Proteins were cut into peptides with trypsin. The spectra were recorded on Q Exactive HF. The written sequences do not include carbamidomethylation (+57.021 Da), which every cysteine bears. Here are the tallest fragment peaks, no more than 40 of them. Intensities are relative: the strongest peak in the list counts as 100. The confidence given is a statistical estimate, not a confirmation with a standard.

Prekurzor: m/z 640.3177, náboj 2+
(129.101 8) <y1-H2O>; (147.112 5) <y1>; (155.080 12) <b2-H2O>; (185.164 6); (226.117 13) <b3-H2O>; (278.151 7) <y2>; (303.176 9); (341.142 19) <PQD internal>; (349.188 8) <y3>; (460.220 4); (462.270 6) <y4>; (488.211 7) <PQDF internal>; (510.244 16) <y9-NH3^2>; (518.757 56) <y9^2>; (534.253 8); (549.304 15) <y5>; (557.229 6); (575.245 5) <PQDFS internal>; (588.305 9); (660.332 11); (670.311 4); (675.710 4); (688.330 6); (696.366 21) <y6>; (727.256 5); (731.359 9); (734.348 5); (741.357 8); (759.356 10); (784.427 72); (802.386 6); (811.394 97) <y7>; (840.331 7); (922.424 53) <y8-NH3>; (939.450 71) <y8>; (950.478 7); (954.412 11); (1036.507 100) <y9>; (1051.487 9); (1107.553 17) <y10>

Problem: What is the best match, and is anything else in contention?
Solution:
#1 ATAPQDFSLAMK | 99%

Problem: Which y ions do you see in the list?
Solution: y1, y2, y3, y4, y5, y6, y7, y8, y9 and y10.

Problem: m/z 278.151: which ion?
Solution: That's y2 at m/z 278.151, in other words the last 2 residues (MK), charge 1+.